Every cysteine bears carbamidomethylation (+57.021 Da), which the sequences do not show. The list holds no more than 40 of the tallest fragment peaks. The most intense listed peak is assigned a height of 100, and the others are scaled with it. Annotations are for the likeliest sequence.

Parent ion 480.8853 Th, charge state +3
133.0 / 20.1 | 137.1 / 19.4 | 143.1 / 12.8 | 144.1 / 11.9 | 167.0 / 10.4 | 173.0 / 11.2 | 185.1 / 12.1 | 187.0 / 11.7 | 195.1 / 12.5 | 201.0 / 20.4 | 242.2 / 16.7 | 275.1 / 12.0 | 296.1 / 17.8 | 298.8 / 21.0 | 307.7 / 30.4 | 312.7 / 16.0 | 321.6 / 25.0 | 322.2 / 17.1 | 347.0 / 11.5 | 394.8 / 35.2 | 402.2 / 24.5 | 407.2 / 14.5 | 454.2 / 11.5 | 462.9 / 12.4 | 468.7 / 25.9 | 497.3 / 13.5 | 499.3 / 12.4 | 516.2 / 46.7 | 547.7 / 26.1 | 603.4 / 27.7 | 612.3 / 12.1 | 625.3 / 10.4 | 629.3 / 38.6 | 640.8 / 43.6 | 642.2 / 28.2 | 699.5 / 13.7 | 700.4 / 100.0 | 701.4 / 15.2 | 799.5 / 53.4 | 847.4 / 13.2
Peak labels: 242.2 (y2+ +SK[+8.0142]) | 402.2 (y3+ +C) | 516.2 (y4+ +N) | 629.3 (y5+ +I) | 700.4 (y6+ +A) | 799.5 (y7+ +V) | 468.7 (y8++ +H) | 497.3 (y9++ +G) | 547.7 (y10++ +T) | 640.8 (y12++ +GE) | 347.0 (b3+ +CGE) | 642.2 (b6+ +TGH) | 321.6 (b6++) | 407.2 (b8++ +VA) | 137.1 (y1-H2O+) | 312.7 (b6-H2O++) | 454.2 (b9-H2O++) | 133.0 (a1+) | 612.3 (y11++ or y5-NH3+) | 701.4 (y6+ isotope)
Proposed peptides:
1. CGETGHVAINCSK[+8.0142] [0.99]
Theoretical neutral mass: 1439.6377 Da | Precursor mass error: -2.5 ppm | Explained intensity: 63% | Cleavages seen: 10 of 12 | From protein: CCHC-type zinc finger nucleic acid binding protein (CNBP, P62633) | Location: 140-152 | Species: Homo sapiens | Neutral mass: 1439.634 Da | Stretches of unproven order: G2-E3, S12-K13

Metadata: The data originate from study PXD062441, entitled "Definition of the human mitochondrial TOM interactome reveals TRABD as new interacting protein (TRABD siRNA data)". Organism of origin: Homo sapiens. Experimental condition: strain: HEK293 Flp-In T-REx; material: whole cell lysate; medium: SILAC DMEM high glucose with 10% dialyzed FBS; time: 72 h after siRNA transfection; silac mix: TRABD siRNA versus non-targeting siRNA. The proteins had been digested by trypsin. The instrument was Orbitrap Ascend, and the fragmentation method was HCD. Fragment m/z values are accurate only to about 0.5.